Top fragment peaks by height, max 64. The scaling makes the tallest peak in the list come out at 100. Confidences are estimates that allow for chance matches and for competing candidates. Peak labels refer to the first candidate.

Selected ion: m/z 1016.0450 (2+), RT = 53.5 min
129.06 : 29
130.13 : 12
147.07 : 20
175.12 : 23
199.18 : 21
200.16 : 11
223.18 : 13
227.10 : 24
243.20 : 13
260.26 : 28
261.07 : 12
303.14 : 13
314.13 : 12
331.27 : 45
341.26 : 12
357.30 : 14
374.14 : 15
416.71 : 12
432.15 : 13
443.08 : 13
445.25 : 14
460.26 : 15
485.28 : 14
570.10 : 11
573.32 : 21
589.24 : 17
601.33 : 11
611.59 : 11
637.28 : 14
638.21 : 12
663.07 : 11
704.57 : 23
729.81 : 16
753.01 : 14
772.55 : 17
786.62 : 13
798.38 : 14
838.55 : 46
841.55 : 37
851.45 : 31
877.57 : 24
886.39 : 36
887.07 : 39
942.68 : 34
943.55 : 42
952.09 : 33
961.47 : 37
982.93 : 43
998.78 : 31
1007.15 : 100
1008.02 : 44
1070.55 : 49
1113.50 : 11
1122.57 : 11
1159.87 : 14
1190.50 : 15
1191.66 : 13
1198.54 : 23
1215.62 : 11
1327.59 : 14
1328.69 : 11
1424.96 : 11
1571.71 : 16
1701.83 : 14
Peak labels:
129.06  y1-H2O
147.07  y1
199.18  a2
227.10  b2
243.20  y2-NH3
260.26  y2
314.13  y3-NH3
331.27  y3
460.26  y4
573.32  y5
704.57  y6
729.81  b12^2+
786.62  b13^2+
838.55  y14^2+
841.55  b7
886.39  b15^2+
961.47  y8
1007.15  parent-H2O^2+
1070.55  b9
1190.50  y10
1191.66  y10 isotope
1198.54  b10
1327.59  b11
1328.69  b11 isotope
1571.71  b13
Peptide call: ILETRLDNDKEMLEALK
Probability: 99%
Precursor error: +1.8 ppm | Bonds covered: 11 of 16 | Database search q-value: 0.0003 | Order not shown by the fragments: T4-D7, N8-D9

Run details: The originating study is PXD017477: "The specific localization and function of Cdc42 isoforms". The analysed material came from Homo sapiens. Sample conditions: strain: HEK; material: cell lysate; extract: GFP-Trap immunoprecipitation, on-bead trypsin/LysC digest; time: 2 days after transfection. The digestion used trypsin. Which instrument and fragmentation? Orbitrap Fusion and HCD. Expect fragment mass errors of up to 0.5 m/z.